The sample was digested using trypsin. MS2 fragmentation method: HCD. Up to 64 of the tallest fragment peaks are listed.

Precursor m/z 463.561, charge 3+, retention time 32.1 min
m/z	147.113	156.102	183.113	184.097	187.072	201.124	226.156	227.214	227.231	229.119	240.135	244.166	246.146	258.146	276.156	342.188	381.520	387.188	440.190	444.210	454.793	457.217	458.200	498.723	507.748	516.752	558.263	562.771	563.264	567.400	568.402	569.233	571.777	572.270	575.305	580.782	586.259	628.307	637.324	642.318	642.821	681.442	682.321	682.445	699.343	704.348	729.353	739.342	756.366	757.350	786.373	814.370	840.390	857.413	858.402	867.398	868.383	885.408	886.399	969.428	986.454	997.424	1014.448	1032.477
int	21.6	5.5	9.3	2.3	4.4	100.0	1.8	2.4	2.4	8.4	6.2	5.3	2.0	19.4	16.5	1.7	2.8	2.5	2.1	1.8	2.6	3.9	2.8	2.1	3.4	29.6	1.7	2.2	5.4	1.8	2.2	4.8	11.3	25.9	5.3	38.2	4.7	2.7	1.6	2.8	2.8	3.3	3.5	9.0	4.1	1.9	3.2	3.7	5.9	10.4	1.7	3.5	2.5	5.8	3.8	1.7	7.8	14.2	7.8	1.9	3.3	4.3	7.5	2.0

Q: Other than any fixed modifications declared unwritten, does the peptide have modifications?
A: No, nothing to report.

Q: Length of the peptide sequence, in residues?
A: Number of residues: 12.

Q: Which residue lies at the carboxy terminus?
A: Residue: lysine (K).

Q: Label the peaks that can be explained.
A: y(1) 147.113, int(GE) 187.072, a(2) 201.124, b(2) 229.119, y(2)-H2O 258.146, y(2) 276.156, int(QGR) 342.188, y(3)-H2O 387.188, y(4)-H2O 444.210, int(QGRD) 457.217, int(GRDE) 458.200, y(9)-H2O 2+ 507.748, y(9) 2+ 516.752, y(10)-H2O 2+ 571.777, y(10)-NH3 2+ 572.270, y(5) 575.305, y(10) 2+ 580.782, y(11) 2+ 637.324, y(6) 704.348, a(7) 786.373, b(7) 814.370

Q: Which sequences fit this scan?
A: DLQGRDELGEEK
Assignment confidence: confident
Alternative assignments: none

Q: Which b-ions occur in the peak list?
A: b2 and b7.

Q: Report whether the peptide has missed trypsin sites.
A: 1 left uncut: after R5.

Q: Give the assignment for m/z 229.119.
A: At m/z 229.119: b(2), corresponding to the first 2 residues (DL), charge 1+.

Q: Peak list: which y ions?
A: y1, y2, y5, y6, y9, y10 and y11.